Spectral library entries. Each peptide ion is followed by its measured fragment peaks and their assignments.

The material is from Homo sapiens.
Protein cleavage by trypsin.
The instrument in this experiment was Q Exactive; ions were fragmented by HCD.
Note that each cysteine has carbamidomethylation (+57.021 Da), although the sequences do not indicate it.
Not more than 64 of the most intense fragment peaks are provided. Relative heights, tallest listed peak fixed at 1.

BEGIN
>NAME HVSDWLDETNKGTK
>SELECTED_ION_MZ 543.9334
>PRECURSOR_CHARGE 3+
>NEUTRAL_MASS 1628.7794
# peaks
    [102.056, 0.238] = Imm-E
    [104.053, 0.275]
    [110.072, 1.000] = Imm-H
    [120.081, 0.219]
    [129.102, 0.808] = y1-H2O
    [130.066, 0.404]
    [130.087, 0.309] = y1-NH3
    [136.076, 0.385]
    [143.118, 0.123]
    [147.113, 0.301] = y1
    [157.098, 0.125]
    [159.092, 0.769] = Imm-W
    [164.119, 0.133]
    [175.119, 0.311]
    [187.108, 0.399] = internal VS
    [187.144, 0.167]
    [201.124, 0.497] = internal LD-CO
    [209.140, 0.754] = a2
    [213.087, 0.107]
    [215.139, 0.208]
    [217.082, 0.113] = internal DE-CO
    [226.119, 0.120]
    [229.118, 0.207] = internal LD
    [237.135, 0.683] = b2
    [245.077, 0.182] = internal DE
    [260.197, 0.125]
    [262.151, 0.242]
    [284.195, 0.119]
    [299.142, 0.413]
    [305.184, 0.124] = y3
    [313.140, 0.107] = b5^2+
    [380.204, 0.182] = y7-H2O^2+
    [389.144, 0.129] = internal SDW
    [433.213, 0.170]
    [433.275, 0.112] = y4
    [439.194, 0.603] = b4
    [490.237, 0.707]
    [503.285, 0.366]
    [547.319, 0.218] = y5
    [573.280, 0.113]
    [581.294, 0.118]
    [597.279, 0.431] = a5
    [609.294, 0.160]
    [615.293, 0.117]
    [621.279, 0.359]
    [625.274, 0.984] = b5
    [648.379, 0.276]
    [648.656, 0.163]
    [653.297, 0.152]
    [653.798, 0.166]
    [661.802, 0.159]
    [662.303, 0.434]
    [683.287, 0.163]
    [697.334, 0.125] = y12^2+
    [704.849, 0.136]
    [718.845, 0.106]
    [738.357, 0.121] = b6
    [759.399, 0.130] = y7-H2O
    [777.412, 0.315] = y7
    [791.874, 0.117]
    [853.380, 0.137] = b7
    [874.422, 0.172] = y8-H2O
    [892.440, 0.864] = y8
    [1005.522, 0.113] = y9
END
Estimated confidence: near certain

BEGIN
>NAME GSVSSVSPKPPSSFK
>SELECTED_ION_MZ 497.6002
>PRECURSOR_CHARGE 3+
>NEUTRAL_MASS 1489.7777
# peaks
    [101.071, 0.172]
    [102.055, 0.129]
    [110.072, 0.346]
    [117.066, 0.195] = a2
    [120.081, 0.327] = Imm-F
    [129.103, 1.000] = y1-H2O
    [130.086, 0.237] = y1-NH3
    [136.076, 0.354]
    [145.061, 0.102] = b2
    [147.113, 0.382] = y1
    [157.098, 0.097]
    [159.113, 0.338]
    [166.061, 0.144]
    [169.097, 0.084]
    [173.129, 0.136]
    [175.071, 0.110]
    [175.119, 0.239]
    [185.093, 0.077]
    [187.108, 0.217]
    [187.144, 0.883]
    [199.107, 0.115]
    [201.123, 0.077]
    [215.139, 0.089]
    [216.098, 0.100]
    [217.082, 0.112]
    [226.119, 0.257] = b3-H2O
    [226.154, 0.308]
    [227.103, 0.130]
    [235.119, 0.255]
    [244.165, 0.140]
    [256.130, 0.251] = internal SVS-H2O
    [274.139, 0.131] = internal SVS
    [279.133, 0.121]
    [294.181, 0.292] = y2
    [313.187, 0.089] = internal SPK
    [335.674, 0.089]
    [372.197, 0.080]
    [394.204, 0.155]
    [426.553, 0.109]
    [444.253, 0.103] = y8^2+
    [460.201, 0.089]
    [471.172, 0.097]
    [487.769, 0.210] = y9^2+
    [488.199, 0.164]
    [502.776, 0.213]
    [522.274, 0.156]
    [536.312, 0.096]
    [537.278, 0.255]
    [546.315, 0.084]
    [557.259, 0.139]
    [565.300, 0.119] = y5
    [580.818, 0.180] = y11^2+
    [590.805, 0.449]
    [595.791, 0.220]
    [608.316, 0.373]
    [624.336, 0.665] = y12^2+
    [639.325, 0.088]
    [644.336, 0.077] = y6-H2O
    [662.349, 0.648] = y6
    [673.872, 0.105] = y13^2+
    [721.398, 0.140]
    [887.495, 0.176] = y8
    [974.523, 0.133] = y9
    [1043.540, 0.238]
END
Estimated confidence: near certain

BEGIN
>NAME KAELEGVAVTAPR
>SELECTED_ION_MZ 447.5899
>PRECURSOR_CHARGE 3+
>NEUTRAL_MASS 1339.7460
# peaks
    [101.072, 0.110]
    [102.055, 0.149] = Imm-E
    [110.072, 0.145]
    [113.072, 0.058]
    [120.081, 0.389]
    [129.103, 0.449]
    [130.086, 0.082]
    [131.118, 0.134]
    [133.043, 0.131]
    [136.076, 0.432]
    [136.824, 0.052]
    [143.118, 0.093]
    [145.098, 0.204]
    [147.113, 0.098]
    [149.023, 0.251]
    [149.045, 0.064]
    [157.097, 0.062]
    [159.092, 0.054]
    [167.056, 0.111]
    [168.055, 0.056]
    [173.092, 0.204]
    [173.128, 0.084]
    [175.119, 0.278] = y1
    [177.102, 0.075]
    [201.087, 0.065]
    [201.122, 0.059]
    [223.064, 0.126]
    [223.107, 0.068]
    [225.044, 0.073]
    [228.135, 0.064] = internal GVA
    [240.516, 0.064]
    [244.166, 0.060]
    [255.145, 0.160] = y2-NH3
    [272.172, 0.134] = y2
    [274.120, 0.066]
    [276.066, 0.105]
    [294.066, 0.061]
    [305.167, 0.062]
    [318.228, 0.070]
    [322.187, 0.080]
    [343.017, 0.091]
    [343.208, 0.129] = y3
    [359.030, 0.246]
    [361.027, 1.000]
    [363.101, 0.066]
    [431.086, 0.093]
    [438.707, 0.069]
    [444.258, 0.740] = y4
    [543.326, 0.265] = y5
    [570.372, 0.152]
    [614.362, 0.222] = y6
    [618.317, 0.081]
    [628.329, 0.194] = b6
    [699.413, 0.179]
    [727.401, 0.229] = b7
    [798.439, 0.171] = b8
    [949.506, 0.090]
END
Estimated confidence: near certain

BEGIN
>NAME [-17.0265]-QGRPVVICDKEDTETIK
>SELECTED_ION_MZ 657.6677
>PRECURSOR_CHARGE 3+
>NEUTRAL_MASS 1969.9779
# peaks
    [147.113, 0.765] = y1
    [169.133, 0.064] = internal PV-CO
    [187.144, 0.078]
    [191.118, 0.310]
    [197.129, 0.073] = internal PV
    [217.083, 0.061] = internal DT
    [219.113, 0.254]
    [226.119, 0.132]
    [231.097, 0.067] = internal TE
    [244.129, 0.077] = internal DK
    [247.148, 0.131]
    [260.197, 0.230] = y2
    [262.152, 0.140]
    [274.122, 0.063] = internal IC
    [276.064, 0.086] = internal CD
    [290.150, 0.084]
    [325.163, 0.244] = b3
    [361.245, 0.182] = y3
    [386.149, 0.059]
    [473.740, 0.063] = y8-NH3^2+
    [482.255, 0.181] = y8^2+
    [493.291, 0.099] = a5
    [504.262, 0.094] = b5-NH3
    [521.283, 0.464] = b5
    [591.332, 0.322] = y5
    [592.355, 0.275] = a6
    [619.782, 0.185] = y10^2+
    [620.356, 1.000] = b6
    [624.313, 0.130] = b11-H2O^2+
    [624.807, 0.067] = b11-NH3^2+
    [633.312, 0.211] = b11^2+
    [633.823, 0.085]
    [651.666, 0.220] = precursor-H2O^3+
    [652.000, 0.332] = precursor-NH3^3+
    [676.326, 0.095] = y11^2+
    [690.833, 0.184] = b12^2+
    [705.440, 0.301] = a7
    [706.360, 0.180] = y6
    [732.355, 0.109] = b13-H2O^2+
    [732.845, 0.058] = b13-NH3^2+
    [733.439, 0.688] = b7
    [737.342, 0.060]
    [741.366, 0.067] = b13^2+
    [761.355, 0.075]
    [791.884, 0.070]
    [806.381, 0.117]
    [817.394, 0.113] = y7-H2O
    [832.405, 0.155]
    [834.399, 0.115]
    [835.406, 0.433] = y7
    [838.399, 0.099]
    [847.392, 0.277] = b15-H2O^2+
    [856.405, 0.165] = b15^2+
    [865.468, 0.064] = a8
    [878.321, 0.068]
    [893.459, 0.235] = b8
    [894.477, 0.104]
    [903.438, 0.312]
    [963.502, 0.147] = y8
    [964.492, 0.068]
    [1008.495, 0.540] = b9
    [1025.522, 0.144]
    [1078.527, 0.169] = y9
    [1238.557, 0.133] = y10
END
Estimated confidence: near certain